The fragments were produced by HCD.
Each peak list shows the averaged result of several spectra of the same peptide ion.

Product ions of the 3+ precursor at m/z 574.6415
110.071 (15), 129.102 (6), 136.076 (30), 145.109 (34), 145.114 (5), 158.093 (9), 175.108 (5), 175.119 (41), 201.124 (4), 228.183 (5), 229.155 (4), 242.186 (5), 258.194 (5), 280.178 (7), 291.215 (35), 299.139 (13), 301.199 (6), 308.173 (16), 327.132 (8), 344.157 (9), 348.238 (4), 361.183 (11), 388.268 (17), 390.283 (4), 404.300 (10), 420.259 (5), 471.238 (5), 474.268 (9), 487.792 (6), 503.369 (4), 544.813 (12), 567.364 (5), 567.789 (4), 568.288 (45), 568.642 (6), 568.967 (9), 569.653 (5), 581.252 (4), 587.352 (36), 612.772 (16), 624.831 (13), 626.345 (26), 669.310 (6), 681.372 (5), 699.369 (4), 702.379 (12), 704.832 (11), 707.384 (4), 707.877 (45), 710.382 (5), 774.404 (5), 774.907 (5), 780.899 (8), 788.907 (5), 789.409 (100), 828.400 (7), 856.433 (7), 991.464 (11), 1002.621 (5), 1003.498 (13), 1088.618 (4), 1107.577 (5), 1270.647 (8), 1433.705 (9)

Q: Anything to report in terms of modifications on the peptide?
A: The answer is yes: an iTRAQ 4-plex tag on the N-terminus and an iTRAQ 4-plex tag on K5.

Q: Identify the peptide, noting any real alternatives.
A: [iTRAQ4plex]-YYYNK[iTRAQ4plex]DLLGER - 0.99

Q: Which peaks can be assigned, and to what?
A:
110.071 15 ?
129.102 6 ?
136.076 30 imm(Y)
145.109 34 tag ion
145.114 5 ?
158.093 9 y1-NH3
175.108 5 ?
175.119 41 y1
201.124 4 ?
228.183 5 ?
229.155 4 ?
242.186 5 ?
258.194 5 ?
280.178 7 a1
291.215 35 ?
299.139 13 internal YY-CO
301.199 6 ?
308.173 16 b1
327.132 8 internal YY
344.157 9 y3-NH3
348.238 4 ?
361.183 11 y3
388.268 17 ?
390.283 4 ?
404.300 10 ?
420.259 5 ?
471.238 5 b2
474.268 9 y4
487.792 6 y7^2
503.369 4 ?
544.813 12 y8^2
567.364 5 ?
567.789 4 ?
568.288 45 b6^2
568.642 6 precursor-H2O^3
568.967 9 precursor-NH3^3
569.653 5 ?
581.252 4 ?
587.352 36 y5
612.772 16 ?
624.831 13 b7^2
626.345 26 y9^2
669.310 6 ?
681.372 5 b8^2
699.369 4 y10-NH3^2
702.379 12 y6
704.832 11 ?
707.384 4 ?
707.877 45 y10^2
710.382 5 ?
774.404 5 b10^2
774.907 5 b10^2 iso1
780.899 8 ?
788.907 5 ?
789.409 100 ?
828.400 7 ?
856.433 7 ?
991.464 11 ?
1002.621 5 ?
1003.498 13 ?
1088.618 4 y8
1107.577 5 ?
1270.647 8 ?
1433.705 9 ?

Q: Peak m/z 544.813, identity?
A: m/z 544.813 is y8^2: the last 8 residues (NKDLLGER), charge 2+.

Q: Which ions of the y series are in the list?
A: y1, y3, y4, y5, y6, y7, y8, y9 and y10.

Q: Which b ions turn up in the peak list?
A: b1, b2, b6, b7, b8 and b10.